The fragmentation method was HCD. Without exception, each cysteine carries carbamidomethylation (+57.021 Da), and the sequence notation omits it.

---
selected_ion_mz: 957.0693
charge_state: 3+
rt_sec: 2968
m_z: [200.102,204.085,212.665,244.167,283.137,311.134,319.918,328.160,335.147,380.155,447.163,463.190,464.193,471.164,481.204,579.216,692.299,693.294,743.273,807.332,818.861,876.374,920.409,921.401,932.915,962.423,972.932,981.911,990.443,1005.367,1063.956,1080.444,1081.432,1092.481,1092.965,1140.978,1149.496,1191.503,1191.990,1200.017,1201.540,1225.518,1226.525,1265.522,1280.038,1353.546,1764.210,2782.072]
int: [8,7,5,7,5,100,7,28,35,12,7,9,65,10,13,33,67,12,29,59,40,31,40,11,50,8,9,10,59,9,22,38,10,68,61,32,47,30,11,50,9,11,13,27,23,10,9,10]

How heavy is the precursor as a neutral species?
Computed: 2868.186 Da. Method: (m/z − 1.00728) × 3.

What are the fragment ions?
200.10,AQ internal
283.14,a3
311.13,b3
335.15,y2
447.16,y3-NH3
464.19,y3
471.16,b4
579.22,y4
692.30,y5
743.27,b7
807.33,y6
818.86,y13^2+
876.37,y14^2+
920.41,y7
932.92,y15^2+
981.91,y16-NH3^2+
990.44,y16^2+
1005.37,b9
1063.96,y17^2+
1080.44,y8
1092.48,y18^2+
1140.98,y19-NH3^2+
1149.50,y19^2+
1191.50,y20-NH3^2+
1200.02,y20^2+
1265.52,y10
1280.04,y21^2+

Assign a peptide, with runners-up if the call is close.
(pyro)-QAQCTNGFDLDRQSGQCLDIDECR
P(correct): 99%

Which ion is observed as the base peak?
The peak at m/z 311.134 is b3: the first 3 residues (QAQ), charge 1+.

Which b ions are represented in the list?
b3, b4, b7 and b9.